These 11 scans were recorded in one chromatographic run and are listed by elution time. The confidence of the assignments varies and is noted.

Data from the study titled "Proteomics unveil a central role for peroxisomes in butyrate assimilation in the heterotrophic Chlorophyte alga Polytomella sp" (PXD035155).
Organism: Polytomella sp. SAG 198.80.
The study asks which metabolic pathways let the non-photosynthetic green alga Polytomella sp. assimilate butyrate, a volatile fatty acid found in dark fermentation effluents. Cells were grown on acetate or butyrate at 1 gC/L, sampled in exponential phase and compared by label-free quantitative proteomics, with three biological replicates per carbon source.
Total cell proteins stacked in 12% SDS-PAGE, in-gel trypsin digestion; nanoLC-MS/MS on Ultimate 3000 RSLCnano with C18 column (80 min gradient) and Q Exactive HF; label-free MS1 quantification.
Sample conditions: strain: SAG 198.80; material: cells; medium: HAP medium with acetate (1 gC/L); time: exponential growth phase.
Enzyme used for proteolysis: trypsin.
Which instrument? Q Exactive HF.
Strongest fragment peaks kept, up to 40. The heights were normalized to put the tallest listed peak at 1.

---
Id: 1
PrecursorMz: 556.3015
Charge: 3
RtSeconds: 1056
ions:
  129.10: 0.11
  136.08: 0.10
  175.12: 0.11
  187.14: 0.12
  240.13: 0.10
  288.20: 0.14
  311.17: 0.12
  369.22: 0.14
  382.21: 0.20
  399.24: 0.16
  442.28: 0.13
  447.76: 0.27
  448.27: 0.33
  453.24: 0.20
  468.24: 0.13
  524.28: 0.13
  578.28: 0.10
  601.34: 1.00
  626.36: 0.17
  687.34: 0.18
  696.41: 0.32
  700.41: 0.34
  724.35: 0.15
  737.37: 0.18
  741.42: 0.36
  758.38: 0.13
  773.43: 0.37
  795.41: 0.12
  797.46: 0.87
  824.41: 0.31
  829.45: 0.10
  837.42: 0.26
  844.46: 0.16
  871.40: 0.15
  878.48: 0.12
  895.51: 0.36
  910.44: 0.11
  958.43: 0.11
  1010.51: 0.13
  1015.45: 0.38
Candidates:
#1 FASAAPAAAAAAPAAAAAPK, 60%
#2 another sequence or form, 40%
Labelled peaks: 129.10 (y1-H2O+); 369.22 (y4-NH3+); 687.34 (b8+); 696.41 (y8+); 758.38 (b9+)

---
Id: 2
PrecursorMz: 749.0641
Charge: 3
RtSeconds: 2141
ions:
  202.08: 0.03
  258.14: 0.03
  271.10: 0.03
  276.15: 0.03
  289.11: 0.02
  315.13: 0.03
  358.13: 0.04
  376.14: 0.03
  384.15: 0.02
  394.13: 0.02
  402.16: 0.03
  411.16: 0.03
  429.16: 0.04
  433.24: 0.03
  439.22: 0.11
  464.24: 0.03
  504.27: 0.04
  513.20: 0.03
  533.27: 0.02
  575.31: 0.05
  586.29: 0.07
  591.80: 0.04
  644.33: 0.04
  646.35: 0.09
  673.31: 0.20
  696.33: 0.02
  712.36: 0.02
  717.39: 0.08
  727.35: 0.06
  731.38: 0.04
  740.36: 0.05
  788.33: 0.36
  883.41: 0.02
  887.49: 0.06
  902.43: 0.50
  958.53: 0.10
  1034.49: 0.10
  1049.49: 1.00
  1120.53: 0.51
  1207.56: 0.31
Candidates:
#1 IYAQAVTLGANNAAVAAAAAAQSK, 90%
Labelled peaks: 433.24 (y4+); 504.27 (y5+); 575.31 (y6+); 646.35 (b6+); 717.39 (y8+); 887.49 (y10+); 958.53 (y11+)
Apparently also in the isolation window: SSNSAFLDSFYEK/2 at m/z 747.84, with 276.15 (y2+); 289.11 (b3+); 376.14 (b4+); 439.22 (y3+); 673.31 (y5+)

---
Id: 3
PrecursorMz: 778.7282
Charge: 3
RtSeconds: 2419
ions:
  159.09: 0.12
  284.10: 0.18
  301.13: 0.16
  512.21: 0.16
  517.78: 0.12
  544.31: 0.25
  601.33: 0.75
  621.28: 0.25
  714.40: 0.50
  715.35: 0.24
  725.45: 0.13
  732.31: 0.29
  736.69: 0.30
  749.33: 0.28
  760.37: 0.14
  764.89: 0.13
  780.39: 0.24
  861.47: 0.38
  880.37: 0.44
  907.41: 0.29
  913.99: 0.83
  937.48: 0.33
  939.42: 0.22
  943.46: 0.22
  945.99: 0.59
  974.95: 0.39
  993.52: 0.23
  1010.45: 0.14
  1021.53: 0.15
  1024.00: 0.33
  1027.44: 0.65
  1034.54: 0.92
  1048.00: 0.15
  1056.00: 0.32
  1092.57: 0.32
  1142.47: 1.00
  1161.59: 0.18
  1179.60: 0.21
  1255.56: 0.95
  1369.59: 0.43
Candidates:
#1 AGLSDPNRPIASFM(+15.99)FLGPSGVGK, 90%
Labelled peaks: 544.31 (y6+); 601.33 (y7+); 714.40 (y8+); 861.47 (y9+); 913.99 (y18-CH4SO++); 937.48 (y18-NH3++); 945.99 (y18++); 1021.53 (b10+); 1092.57 (b11+); 1161.59 (b12-H2O+); 1179.60 (b12+)

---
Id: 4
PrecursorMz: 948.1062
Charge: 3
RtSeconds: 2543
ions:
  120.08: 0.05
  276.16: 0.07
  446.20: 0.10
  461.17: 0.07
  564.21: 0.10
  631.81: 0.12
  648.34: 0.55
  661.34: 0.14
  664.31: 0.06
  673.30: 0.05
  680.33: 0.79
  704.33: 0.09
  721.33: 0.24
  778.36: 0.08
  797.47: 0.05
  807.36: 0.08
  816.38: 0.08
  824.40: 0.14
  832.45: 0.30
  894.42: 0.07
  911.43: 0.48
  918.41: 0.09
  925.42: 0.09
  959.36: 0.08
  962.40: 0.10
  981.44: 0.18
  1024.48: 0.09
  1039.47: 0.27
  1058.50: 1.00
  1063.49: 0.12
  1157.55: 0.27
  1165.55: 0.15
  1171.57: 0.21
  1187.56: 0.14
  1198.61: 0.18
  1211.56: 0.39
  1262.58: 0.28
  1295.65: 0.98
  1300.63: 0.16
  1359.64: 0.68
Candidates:
#1 FKPAYNPYTEPSM(+15.99)EIFSYSEQLGK, 90%
Labelled peaks: 120.08 (immonium F); 446.20 (PAYN internal); 461.17 (EPSM(+15.99) internal); 661.34 (y6+); 704.33 (b6-NH3+); 816.38 (y14++); 824.40 (y7+); 911.43 (y8+); 1058.50 (y9+); 1211.56 (b10+); 1300.63 (y11+)

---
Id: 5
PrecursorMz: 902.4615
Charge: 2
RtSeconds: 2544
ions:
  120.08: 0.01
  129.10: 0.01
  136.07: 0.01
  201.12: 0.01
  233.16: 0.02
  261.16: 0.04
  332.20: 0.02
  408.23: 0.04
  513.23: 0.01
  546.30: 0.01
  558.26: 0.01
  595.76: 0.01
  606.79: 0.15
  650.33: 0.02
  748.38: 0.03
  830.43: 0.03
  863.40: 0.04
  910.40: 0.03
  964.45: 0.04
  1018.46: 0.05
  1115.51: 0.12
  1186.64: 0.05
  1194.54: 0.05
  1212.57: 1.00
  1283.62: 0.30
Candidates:
#1 FIFIAPPSQEELEQR, 90%
Labelled peaks: 120.08 (immonium F); 233.16 (a2+); 261.16 (b2+); 332.20 (FIA internal); 408.23 (b3+); 558.26 (y9++); 606.79 (y10++); 1018.46 (y8+); 1115.51 (y9+); 1194.54 (y10-H2O+); 1212.57 (y10+); 1283.62 (y11+)

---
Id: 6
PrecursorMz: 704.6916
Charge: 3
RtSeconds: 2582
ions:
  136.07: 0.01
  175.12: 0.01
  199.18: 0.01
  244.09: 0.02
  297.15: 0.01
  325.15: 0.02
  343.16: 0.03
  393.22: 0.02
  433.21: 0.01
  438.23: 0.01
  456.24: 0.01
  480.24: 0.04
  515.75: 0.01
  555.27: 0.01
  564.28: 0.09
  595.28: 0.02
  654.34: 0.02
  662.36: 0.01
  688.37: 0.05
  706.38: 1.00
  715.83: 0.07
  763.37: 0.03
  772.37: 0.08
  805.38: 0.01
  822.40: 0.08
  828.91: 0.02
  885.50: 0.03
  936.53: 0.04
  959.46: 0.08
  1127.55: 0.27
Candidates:
#1 ENVLIISTDPAHNLSDAFR, 99%
Labelled peaks: 175.12 (y1+); 244.09 (b2+); 325.15 (b3-H2O+); 343.16 (b3+); 393.22 (y3+); 438.23 (b4-H2O+); 456.24 (b4+); 480.24 (y8++); 515.75 (y9++); 555.27 (y10-H2O++); 564.28 (y10++); 595.28 (y5+); 715.83 (y13++); 763.37 (y14-H2O++); 772.37 (y14++); 805.38 (y7-NH3+); 822.40 (y7+); 828.91 (y15++); 959.46 (y8+); 1127.55 (y10+)

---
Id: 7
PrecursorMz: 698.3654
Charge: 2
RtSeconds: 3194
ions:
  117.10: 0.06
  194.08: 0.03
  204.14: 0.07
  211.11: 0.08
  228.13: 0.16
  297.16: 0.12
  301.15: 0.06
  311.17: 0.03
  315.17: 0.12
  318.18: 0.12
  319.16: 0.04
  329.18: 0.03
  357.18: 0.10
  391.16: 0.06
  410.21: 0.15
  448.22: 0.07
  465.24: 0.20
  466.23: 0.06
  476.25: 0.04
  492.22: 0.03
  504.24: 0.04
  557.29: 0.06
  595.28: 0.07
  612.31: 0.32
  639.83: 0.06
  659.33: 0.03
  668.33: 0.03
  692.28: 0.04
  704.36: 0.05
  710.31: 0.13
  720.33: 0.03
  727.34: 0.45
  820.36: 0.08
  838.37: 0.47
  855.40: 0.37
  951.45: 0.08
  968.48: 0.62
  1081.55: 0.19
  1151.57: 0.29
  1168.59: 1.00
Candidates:
#1 VQSLLQDFFNGK, 99%
Labelled peaks: 204.14 (y2+); 211.11 (b2-NH3+); 228.13 (b2+); 297.16 (b3-H2O+); 301.15 (y3-NH3+); 311.17 (QSL-H2O internal); 315.17 (b3+); 318.18 (y3+); 329.18 (QSL internal); 357.18 (LQD internal); 391.16 (QDF internal); 448.22 (y4-NH3+); 465.24 (y4+); 504.24 (LQDF internal); 595.28 (y5-NH3+); 612.31 (y5+); 639.83 (y11-H2O++); 710.31 (y6-NH3+); 727.34 (y6+); 838.37 (y7-NH3+); 855.40 (y7+); 951.45 (y8-NH3+); 968.48 (y8+); 1081.55 (y9+); 1151.57 (y10-NH3+); 1168.59 (y10+)

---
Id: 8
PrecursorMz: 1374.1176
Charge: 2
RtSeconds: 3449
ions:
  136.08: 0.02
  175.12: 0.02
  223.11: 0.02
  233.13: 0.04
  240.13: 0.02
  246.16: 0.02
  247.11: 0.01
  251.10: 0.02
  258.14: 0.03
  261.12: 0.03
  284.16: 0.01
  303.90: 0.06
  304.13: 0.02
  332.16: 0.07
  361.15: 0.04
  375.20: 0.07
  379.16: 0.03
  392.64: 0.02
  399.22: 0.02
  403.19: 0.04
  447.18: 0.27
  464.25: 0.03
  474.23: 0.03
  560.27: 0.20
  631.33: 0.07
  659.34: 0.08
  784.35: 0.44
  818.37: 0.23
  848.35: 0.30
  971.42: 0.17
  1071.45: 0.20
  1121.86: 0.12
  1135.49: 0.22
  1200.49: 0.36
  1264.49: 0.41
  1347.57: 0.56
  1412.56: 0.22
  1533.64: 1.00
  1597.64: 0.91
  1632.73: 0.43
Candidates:
#1 GLSYAPYADLVWFETGEPNM(+15.99)DEAR, 90%
Labelled peaks: 136.08 (immonium Y); 175.12 (y1+); 240.13 (b3-H2O+); 246.16 (y2+); 258.14 (b3+); 332.16 (YAP internal); 375.20 (y3+); 399.22 (ADLV internal); 403.19 (b4-H2O+); 447.18 (PYAD internal); 474.23 (b5-H2O+); 560.27 (PYADL internal); 659.34 (PYADLV internal); 784.35 (y7-CH4SO+); 848.35 (y7+); 1071.45 (y18-NH3++); 1264.49 (y11+); 1347.57 (y12-CH4SO+); 1597.64 (y13+); 1632.73 (y14-CH4SO+)

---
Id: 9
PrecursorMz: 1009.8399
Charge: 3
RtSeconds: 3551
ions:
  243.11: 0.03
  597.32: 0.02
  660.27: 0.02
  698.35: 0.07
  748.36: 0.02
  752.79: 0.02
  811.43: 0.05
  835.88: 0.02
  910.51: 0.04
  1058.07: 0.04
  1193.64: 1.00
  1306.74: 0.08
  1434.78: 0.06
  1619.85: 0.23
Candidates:
#1 NGAYTGEVSADMLVNAQIPWVILGHSER, 90%
Labelled peaks: 243.11 (b3+); 597.32 (y10++); 698.35 (y6+); 811.43 (y7+); 910.51 (y8+); 1193.64 (y10+); 1434.78 (y12+); 1619.85 (y14+)

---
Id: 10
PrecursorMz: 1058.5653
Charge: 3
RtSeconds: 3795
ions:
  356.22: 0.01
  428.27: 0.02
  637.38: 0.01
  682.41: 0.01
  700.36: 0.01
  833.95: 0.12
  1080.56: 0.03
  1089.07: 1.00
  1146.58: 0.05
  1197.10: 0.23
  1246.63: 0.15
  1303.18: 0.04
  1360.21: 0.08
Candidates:
#1 LLEVNLVTDPQVADAILAAGSLTYYDRPR, 90%
Labelled peaks: 356.22 (b3+); 428.27 (y3+); 682.41 (b6+); 833.95 (y15++); 1080.56 (y20-NH3++); 1089.07 (y20++); 1146.58 (y21++); 1197.10 (y22++); 1246.63 (y23++); 1303.18 (y24++); 1360.21 (y25++)

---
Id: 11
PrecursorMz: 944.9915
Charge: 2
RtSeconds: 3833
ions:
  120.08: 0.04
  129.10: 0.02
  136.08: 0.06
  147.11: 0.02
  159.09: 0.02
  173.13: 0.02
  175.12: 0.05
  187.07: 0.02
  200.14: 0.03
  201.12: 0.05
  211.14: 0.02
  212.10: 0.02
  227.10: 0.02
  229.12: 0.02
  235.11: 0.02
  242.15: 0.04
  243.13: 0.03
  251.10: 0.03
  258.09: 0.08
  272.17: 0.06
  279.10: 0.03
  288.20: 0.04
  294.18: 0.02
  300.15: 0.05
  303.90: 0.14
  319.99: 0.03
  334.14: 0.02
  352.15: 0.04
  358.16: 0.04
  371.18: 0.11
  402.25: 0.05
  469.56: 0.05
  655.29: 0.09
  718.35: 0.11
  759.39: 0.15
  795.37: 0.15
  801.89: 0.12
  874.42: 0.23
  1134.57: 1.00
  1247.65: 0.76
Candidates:
#1 SLAPC(+57.02)IIFIDELDAVGR, 90%
Labelled peaks: 120.08 (immonium F); 173.13 (a2+); 175.12 (y1+); 187.07 (DA internal); 201.12 (b2+); 229.12 (ID internal); 243.13 (EL internal); 258.09 (PC(+57.02) internal); 300.15 (LDA internal); 358.16 (IDE internal); 402.25 (y4+); 759.39 (y7+); 874.42 (y8+); 1134.57 (y10+); 1247.65 (y11+)